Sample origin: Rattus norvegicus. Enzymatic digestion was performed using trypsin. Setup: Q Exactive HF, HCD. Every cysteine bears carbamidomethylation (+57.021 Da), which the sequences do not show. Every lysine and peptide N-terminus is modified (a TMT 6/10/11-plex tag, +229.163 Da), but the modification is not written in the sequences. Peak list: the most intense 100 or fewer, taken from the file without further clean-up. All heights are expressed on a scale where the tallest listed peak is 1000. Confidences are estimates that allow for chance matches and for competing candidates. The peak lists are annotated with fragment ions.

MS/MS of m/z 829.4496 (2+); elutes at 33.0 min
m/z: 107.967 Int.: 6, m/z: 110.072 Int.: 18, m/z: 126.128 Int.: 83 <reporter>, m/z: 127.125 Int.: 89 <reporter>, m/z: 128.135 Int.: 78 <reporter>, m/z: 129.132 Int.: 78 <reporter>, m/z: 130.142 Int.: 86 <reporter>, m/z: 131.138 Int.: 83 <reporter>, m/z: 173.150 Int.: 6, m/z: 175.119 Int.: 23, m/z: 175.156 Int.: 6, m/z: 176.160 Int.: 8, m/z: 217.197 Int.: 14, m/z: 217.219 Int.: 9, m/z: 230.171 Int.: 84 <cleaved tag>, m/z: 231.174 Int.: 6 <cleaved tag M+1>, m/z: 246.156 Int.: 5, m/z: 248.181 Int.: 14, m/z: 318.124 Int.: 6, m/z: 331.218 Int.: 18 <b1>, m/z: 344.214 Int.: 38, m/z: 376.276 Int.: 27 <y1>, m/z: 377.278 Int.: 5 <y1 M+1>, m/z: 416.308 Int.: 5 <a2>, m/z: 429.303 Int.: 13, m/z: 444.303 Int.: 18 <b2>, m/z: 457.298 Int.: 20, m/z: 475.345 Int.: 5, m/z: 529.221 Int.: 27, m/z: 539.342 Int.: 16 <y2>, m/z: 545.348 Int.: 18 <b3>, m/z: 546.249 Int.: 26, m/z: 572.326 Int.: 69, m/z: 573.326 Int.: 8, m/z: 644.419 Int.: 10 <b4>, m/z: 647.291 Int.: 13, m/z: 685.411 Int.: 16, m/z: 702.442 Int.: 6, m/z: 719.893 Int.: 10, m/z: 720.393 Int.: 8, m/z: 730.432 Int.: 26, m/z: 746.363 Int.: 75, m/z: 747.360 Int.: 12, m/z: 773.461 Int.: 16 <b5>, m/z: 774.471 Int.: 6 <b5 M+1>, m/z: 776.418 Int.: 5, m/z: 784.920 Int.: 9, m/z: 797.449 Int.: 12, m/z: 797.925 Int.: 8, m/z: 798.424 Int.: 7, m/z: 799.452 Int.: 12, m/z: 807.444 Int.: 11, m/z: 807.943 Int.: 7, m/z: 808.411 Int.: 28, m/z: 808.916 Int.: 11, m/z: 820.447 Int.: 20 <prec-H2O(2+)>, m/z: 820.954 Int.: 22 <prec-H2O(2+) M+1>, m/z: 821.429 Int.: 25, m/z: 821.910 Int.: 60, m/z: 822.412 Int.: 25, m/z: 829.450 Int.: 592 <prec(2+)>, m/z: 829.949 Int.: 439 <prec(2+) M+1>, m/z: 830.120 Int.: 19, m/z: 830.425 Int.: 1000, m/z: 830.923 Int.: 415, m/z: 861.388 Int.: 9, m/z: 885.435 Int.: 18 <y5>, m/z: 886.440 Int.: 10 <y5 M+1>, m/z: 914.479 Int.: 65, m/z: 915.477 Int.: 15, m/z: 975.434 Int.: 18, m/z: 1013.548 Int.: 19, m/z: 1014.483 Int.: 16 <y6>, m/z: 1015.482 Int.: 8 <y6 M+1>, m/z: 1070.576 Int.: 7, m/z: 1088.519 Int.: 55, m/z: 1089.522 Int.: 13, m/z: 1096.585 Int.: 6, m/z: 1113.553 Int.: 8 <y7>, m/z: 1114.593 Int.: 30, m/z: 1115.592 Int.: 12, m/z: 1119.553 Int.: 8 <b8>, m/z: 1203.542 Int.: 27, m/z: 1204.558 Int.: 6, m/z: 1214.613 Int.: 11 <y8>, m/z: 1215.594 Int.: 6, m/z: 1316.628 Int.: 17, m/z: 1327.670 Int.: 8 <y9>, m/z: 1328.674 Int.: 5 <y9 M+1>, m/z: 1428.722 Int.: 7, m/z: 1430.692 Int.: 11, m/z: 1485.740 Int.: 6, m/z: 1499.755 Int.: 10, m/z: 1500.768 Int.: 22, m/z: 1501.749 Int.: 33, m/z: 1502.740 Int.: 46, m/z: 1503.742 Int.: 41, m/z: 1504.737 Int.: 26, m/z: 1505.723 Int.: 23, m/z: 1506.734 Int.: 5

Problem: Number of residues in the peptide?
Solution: 10 amino acid residues.

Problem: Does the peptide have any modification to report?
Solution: No, none.

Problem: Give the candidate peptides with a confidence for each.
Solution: TLTVEGCEYK
Conf.: very high
Further peaks fit a co-eluting peptide: NIDINDVTPNCR, 2+, precursor 830.42. Ions: 175.119 y1, 457.298 b2, 546.249 y4, 572.326 b3, 647.291 y5, 685.411 b4, 746.363 y6, 799.452 b5, 861.388 y7, 914.479 b6, 975.434 y8, 1013.548 b7, 1088.519 y9, 1114.593 b8, 1203.542 y10, 1316.628 y11